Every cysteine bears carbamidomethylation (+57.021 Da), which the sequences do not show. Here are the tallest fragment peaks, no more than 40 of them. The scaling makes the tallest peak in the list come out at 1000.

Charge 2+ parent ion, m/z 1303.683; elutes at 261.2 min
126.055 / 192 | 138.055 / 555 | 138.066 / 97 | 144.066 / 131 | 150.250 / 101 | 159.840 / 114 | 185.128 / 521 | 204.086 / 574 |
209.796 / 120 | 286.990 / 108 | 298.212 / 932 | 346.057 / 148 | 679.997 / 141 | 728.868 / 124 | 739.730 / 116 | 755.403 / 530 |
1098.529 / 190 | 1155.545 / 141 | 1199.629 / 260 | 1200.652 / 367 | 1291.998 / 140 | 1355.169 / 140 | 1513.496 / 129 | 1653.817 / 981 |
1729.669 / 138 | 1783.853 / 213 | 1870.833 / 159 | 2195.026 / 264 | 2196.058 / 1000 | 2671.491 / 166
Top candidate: AILLPDLSEPNNEPLFSPASEVPR selected as M+1 (90%)
Formula: C117H185N29O38; Calculated mass: 2604.3435 Da; Explained intensity: 37%; Cleavages seen: 5 of 23; Protein match: Protein ELYS (AHCTF1, Q8WYP5); Residues: 2104-2127; Protein's organism: Homo sapiens; Observed mass: 2605.351 Da (M+1 peak); Stretches of unproven order: A1-I2, L4-E9, P10-E13, P14-S17, P18-R24
Annotated peaks:
126.055 / 192 ? | 138.055 / 555 ? | 138.066 / 97 ? | 144.066 / 131 ? | 150.250 / 101 ? | 159.840 / 114 ? | 185.128 / 521 b2 | 204.086 / 574 ? |
209.796 / 120 ? | 286.990 / 108 ? | 298.212 / 932 b3 | 346.057 / 148 ? | 679.997 / 141 ? | 728.868 / 124 ? | 739.730 / 116 ? | 755.403 / 530 y7 |
1098.529 / 190 ? | 1155.545 / 141 ? | 1199.629 / 260 y11 | 1200.652 / 367 ? | 1291.998 / 140 ? | 1355.169 / 140 ? | 1513.496 / 129 ? | 1653.817 / 981 y15 |
1729.669 / 138 ? | 1783.853 / 213 ? | 1870.833 / 159 ? | 2195.026 / 264 ? | 2196.058 / 1000 ? | 2671.491 / 166 ?

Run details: In terms of species, the sample is from Homo sapiens. Experimental condition: fraction: 01. The sample was digested using trypsin. Fragmentation type: HCD.